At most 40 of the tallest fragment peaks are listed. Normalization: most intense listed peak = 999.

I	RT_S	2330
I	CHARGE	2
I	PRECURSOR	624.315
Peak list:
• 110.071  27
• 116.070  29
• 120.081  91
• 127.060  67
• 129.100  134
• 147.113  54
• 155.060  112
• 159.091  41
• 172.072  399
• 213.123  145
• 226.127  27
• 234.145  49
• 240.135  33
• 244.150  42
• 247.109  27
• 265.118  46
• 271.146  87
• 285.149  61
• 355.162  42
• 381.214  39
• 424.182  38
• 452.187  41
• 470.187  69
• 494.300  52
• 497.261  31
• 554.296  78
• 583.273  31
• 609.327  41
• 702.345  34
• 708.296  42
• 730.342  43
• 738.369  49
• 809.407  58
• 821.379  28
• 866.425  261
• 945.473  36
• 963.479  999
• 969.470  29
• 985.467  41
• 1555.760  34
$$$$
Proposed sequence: GNLPGAEDLFSK
Confidence: secure, 99%
Other candidates: none
Intensity explained: 63%
Cleavages seen: 10 of 11
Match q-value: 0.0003
Precursor neutral mass: 1246.615 Da
Fragment ions:
120.081  imm(F)
147.113  y1
172.072  b2
234.145  y2
355.162  int(PGAE)
381.214  y3
470.187  int(PGAED)
494.300  y4
583.273  int(PGAEDL)
609.327  y5
738.369  y6
809.407  y7
866.425  y8
945.473  y9-H2O
963.479  y9

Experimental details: The digest was prepared with trypsin.